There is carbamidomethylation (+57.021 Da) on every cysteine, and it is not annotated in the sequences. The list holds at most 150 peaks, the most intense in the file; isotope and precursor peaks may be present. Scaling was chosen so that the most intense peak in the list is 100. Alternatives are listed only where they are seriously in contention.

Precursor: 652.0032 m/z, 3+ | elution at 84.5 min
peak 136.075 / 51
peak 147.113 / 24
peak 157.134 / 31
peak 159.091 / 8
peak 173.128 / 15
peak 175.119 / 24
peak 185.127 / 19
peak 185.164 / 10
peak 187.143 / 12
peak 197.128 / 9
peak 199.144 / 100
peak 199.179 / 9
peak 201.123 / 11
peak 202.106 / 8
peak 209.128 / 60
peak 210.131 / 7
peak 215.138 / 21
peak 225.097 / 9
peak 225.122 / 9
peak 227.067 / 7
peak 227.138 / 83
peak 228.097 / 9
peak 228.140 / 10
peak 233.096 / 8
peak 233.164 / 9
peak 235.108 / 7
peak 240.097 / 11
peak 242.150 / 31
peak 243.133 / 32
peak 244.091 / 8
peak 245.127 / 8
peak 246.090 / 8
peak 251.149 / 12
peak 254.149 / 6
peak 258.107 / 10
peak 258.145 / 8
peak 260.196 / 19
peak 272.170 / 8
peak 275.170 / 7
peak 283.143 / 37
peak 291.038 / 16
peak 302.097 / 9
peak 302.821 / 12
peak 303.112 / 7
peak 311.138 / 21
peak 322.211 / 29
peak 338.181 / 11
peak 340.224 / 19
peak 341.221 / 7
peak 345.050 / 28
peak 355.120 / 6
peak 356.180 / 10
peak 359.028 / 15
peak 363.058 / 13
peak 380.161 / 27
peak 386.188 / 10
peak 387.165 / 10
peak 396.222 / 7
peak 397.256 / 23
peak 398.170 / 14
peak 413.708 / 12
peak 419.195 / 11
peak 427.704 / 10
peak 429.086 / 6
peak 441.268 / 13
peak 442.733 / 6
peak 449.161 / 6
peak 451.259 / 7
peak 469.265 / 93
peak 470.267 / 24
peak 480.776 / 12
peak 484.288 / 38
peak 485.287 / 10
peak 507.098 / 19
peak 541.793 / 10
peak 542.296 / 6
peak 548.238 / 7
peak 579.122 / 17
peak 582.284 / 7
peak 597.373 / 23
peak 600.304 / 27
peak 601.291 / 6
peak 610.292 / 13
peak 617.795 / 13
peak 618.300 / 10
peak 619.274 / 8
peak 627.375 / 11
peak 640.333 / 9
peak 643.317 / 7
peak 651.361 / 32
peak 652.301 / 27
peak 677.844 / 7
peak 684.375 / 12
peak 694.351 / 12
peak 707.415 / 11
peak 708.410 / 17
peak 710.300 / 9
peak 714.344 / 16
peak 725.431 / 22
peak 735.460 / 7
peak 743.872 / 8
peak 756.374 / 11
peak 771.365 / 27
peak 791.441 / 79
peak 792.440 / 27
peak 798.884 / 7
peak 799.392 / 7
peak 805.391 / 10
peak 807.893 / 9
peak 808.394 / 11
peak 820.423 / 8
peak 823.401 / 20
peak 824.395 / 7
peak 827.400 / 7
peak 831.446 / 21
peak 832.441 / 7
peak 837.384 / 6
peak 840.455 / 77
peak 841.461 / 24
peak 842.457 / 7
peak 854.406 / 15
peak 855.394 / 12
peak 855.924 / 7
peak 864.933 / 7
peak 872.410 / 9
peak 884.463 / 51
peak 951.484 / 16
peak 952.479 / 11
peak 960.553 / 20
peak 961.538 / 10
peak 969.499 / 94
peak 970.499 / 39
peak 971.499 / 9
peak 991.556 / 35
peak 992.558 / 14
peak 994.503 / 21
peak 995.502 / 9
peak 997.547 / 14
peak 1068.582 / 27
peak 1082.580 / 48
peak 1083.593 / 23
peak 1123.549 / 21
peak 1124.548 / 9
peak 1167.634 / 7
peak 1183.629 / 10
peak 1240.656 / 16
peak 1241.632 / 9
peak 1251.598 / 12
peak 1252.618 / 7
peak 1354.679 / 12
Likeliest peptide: (+26)-ISIEMNGTLEDQLSHLK
Estimated probability: 90%
Calculated mass: 1952.9877 Da; Precursor mass error: +0.0 ppm; Cleavages seen: 15 of 16; Measured neutral mass: 1952.988 Da; Residues whose order the peaks leave open: I1-S2
Peak assignments: 199.144 = a2; 969.499 = y8; 469.265 = b4; 227.138 = b2; 840.455 = y7; 209.128 = b2-18; 1082.580 = y9; 970.499 = y8 13C; 484.288 = y4; 243.133 = int IE; 242.150 = int QL; 322.211 = b3-18; 600.304 = b5; 771.365 = b7; 841.461 = y7 13C; 470.267 = b4 13C; 147.113 = y1; 397.256 = y3; 597.373 = y5; 725.431 = y6; 215.138 = int TL; 260.196 = y2; 340.224 = b3; 708.410 = y6-17; 1240.656 = y11; 714.344 = b6; 951.484 = y8-18; 173.128 = int SI-28; 854.406 = b8-18; 441.268 = a4; 251.149 = int HL; 187.143 = int TL-28; 1354.679 = y12; 855.394 = b8-17; 201.123 = int SI; 338.181 = int LSH; 808.394 = y14^2 13C; 952.479 = y8-18 13C; 707.415 = y6-18; 228.140 = b2 13C; 541.793 = y9^2; 1183.629 = y10; 485.287 = y4 13C; 225.122 = int IE-18; 197.128 = int TL-18; 971.499 = y8 13C2; 225.097 = int SH; 872.410 = b8; 807.893 = y14^2; 244.091 = int DQ; 246.090 = int MN; 677.844 = y12^2; 855.924 = y15-17^2; 799.392 = y14-18^2 13C; 210.131 = b2-18 13C; 842.457 = y7 13C2; 798.884 = y14-18^2; 451.259 = b4-18; 582.284 = b5-18; 303.112 = int MNG; 542.296 = y9^2 13C

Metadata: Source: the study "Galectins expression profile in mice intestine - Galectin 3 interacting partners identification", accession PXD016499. Sample: Mus musculus. Recorded for this sample: strain: C57BL/6; material: jejunum enterocytes. Enzymatic digestion was performed using trypsin. Fragmentation technique: HCD.